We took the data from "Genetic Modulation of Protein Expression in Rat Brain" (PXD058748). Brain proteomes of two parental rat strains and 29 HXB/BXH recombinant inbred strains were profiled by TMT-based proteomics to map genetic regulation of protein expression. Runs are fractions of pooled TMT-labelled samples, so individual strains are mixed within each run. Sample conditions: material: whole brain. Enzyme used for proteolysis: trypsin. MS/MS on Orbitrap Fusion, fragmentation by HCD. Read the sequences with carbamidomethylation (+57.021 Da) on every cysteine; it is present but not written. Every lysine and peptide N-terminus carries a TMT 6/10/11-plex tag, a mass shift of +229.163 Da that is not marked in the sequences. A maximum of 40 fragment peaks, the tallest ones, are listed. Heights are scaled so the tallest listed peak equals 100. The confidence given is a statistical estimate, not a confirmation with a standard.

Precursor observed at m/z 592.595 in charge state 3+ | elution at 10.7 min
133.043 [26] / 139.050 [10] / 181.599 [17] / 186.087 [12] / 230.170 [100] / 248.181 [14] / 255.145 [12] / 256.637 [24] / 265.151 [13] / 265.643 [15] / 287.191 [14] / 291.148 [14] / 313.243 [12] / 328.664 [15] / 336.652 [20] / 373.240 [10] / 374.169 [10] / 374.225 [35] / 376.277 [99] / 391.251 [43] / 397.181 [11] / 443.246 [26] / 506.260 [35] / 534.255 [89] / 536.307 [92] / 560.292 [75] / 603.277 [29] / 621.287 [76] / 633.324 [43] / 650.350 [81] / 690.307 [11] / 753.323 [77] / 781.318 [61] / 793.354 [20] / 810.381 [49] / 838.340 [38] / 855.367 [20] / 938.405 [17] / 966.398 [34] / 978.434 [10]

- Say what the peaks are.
  C(cam) immonium 133.043, GQ internal 186.087, intact tag 230.170, b1 287.191, b2 374.225, y1 376.277, y4-NH3^2 397.181, a3 506.260, b3 534.255, y2 536.307, b4-H2O 603.277, b4 621.287, y3-NH3 633.324, y3 650.350, a5 753.323, b5 781.318, y4-NH3 793.354, y4 810.381, b6 838.340, a7 938.405, b7 966.398, y6-NH3 978.434

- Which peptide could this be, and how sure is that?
  1) GSCSCGQCNCK	99%